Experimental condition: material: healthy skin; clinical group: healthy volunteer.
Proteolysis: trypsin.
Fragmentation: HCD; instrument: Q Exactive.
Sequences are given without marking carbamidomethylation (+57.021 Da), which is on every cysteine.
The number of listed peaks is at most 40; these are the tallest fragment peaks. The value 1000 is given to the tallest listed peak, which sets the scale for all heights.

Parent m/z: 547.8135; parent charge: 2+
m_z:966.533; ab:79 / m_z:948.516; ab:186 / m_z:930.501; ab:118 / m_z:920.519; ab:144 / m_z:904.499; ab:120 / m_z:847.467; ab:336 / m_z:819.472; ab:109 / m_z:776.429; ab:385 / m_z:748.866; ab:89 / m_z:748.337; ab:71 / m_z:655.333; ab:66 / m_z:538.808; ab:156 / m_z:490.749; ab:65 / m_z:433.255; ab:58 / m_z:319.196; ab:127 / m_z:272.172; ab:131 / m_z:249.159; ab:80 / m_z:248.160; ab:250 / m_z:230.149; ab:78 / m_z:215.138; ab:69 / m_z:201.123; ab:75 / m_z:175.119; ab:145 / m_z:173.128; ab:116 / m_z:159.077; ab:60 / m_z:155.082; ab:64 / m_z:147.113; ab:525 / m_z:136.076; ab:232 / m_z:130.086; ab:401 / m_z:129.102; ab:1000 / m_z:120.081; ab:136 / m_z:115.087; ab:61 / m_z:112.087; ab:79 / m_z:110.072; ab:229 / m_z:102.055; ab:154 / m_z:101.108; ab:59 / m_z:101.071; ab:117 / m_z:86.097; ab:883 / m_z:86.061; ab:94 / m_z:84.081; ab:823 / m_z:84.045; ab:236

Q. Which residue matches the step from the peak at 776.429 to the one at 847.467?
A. The two peaks differ by 71.038; this matches alanine (A), residue mass 71.037.

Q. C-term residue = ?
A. Lysine, i.e. K.

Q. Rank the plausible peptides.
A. LYRITEATK (high)

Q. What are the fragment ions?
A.
y1: 147.113
y2: 248.160
y3: 319.196
b3: 433.255
b6: 776.429
b7: 847.467
b8: 948.516
y1-18: 129.102
y1-17: 130.086
y2-18: 230.149
b8-18: 930.501
a2: 249.159
a7: 819.472
a8: 920.519
precursor-18^2: 538.808
internal IT: 215.138
Imm-E-18: 84.045
Imm-K-17: 84.081
Imm-L/I: 86.097
Imm-K: 101.108
Imm-E: 102.055
Imm-R-17: 112.087
Imm-Y: 136.076

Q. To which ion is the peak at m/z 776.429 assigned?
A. m/z 776.429 is assigned as b6, that is, the first 6 residues (LYRITE), charge 1+.

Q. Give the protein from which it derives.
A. Kininogen-1 (KNG1, P01042), residues 56 to 64.